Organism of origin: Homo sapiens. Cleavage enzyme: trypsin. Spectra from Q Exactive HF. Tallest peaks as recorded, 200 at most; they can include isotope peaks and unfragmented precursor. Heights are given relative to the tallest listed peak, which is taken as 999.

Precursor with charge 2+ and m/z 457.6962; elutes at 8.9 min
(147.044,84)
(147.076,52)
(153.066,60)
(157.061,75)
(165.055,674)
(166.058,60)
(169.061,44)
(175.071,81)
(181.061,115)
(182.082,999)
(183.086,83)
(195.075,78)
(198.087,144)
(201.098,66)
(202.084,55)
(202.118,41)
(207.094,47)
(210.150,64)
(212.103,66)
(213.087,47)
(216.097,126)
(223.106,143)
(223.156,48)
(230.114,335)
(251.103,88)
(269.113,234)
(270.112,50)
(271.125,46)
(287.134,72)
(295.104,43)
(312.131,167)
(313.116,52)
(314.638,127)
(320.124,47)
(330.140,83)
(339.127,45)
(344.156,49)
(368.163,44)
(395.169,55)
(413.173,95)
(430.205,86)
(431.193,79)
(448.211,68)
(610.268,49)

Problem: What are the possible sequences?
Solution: TQGGSQSSY 99%

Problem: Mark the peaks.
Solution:
182.082 → y1
269.113 → y2
230.114 → b2
287.134 → b3
344.156 → b4
431.193 → b5
251.103 → y2-H2O
212.103 → b2-H2O
213.087 → b2-NH3
270.112 → b3-NH3
413.173 → b5-H2O
202.118 → a2
147.076 → int. SS-CO
157.061 → int. SS-H2O
175.071 → int. SS
198.087 → int. SQ-H2O
216.097 → int. SQ
330.140 → int. QGGS
183.086 → y1 isotope